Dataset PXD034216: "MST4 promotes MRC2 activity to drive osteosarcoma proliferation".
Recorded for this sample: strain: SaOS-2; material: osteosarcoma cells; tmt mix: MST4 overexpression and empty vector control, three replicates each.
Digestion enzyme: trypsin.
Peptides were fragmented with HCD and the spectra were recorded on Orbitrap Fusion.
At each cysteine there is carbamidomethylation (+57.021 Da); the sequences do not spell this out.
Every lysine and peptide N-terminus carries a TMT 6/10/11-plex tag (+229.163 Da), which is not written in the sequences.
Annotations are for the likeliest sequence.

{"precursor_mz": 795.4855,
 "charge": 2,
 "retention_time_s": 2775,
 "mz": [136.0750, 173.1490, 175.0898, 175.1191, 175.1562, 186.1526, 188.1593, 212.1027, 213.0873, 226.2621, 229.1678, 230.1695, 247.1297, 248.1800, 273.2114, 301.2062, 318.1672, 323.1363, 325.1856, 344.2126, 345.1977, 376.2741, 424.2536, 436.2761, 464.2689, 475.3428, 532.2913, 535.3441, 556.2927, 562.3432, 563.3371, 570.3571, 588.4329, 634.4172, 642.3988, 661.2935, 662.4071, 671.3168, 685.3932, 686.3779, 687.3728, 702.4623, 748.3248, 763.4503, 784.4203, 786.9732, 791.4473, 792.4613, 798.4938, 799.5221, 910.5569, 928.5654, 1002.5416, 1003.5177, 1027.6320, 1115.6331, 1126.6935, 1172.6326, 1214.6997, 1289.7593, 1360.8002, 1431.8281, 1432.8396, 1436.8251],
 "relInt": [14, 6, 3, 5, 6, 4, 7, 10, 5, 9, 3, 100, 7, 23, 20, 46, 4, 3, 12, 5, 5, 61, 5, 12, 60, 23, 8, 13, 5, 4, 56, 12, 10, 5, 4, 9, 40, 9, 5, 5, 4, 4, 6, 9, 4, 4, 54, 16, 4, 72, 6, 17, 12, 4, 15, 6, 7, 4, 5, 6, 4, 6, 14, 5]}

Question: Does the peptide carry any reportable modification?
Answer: The answer is no.

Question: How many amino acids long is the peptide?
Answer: It has 10 residues.

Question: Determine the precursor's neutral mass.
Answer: Take the m/z, subtract 1.00728, multiply what remains by 2, and you get 1588.956 Da.

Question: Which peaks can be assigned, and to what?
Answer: 376.2741 (y1 +K), 475.3428 (y2 +V), 702.4623 (y4 +NL), 799.5221 (y5 +P), 928.5654 (y6 +E), 1027.6320 (y7 +V), 1126.6935 (y8 +V), 1289.7593 (y9 +Y), 301.2062 (b1 +A), 464.2689 (b2 +Y), 563.3371 (b3 +V), 662.4071 (b4 +V), 791.4473 (b5 +E), 1002.5416 (b7 +PN), 1115.6331 (b8 +L), 1214.6997 (b9 +V), 910.5569 (y6-H2O), 273.2114 (a1), 436.2761 (a2), 535.3441 (a3), 763.4503 (a5), 786.9732 (parent-NH3^2), 212.1027 (int PN), 325.1856 (int PNL), 424.2536 (int PNLV), 136.0750 (imm Y), 230.1695 (tag ion)

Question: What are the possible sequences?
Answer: AYVVEPNLVK
Confidence in the match: 0.99
Also possible: n/a

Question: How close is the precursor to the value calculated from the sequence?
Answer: Theory gives m/z 795.4870; the error is then -1.9 ppm.

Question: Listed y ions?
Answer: y1, y2, y4, y5, y6, y7, y8 and y9.

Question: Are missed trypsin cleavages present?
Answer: Missed cleavages: none.

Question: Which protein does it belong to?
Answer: GPI-N-acetylgalactosamine transferase PGAP4 (PGAP4, Q9BRR3), residues 377 to 386.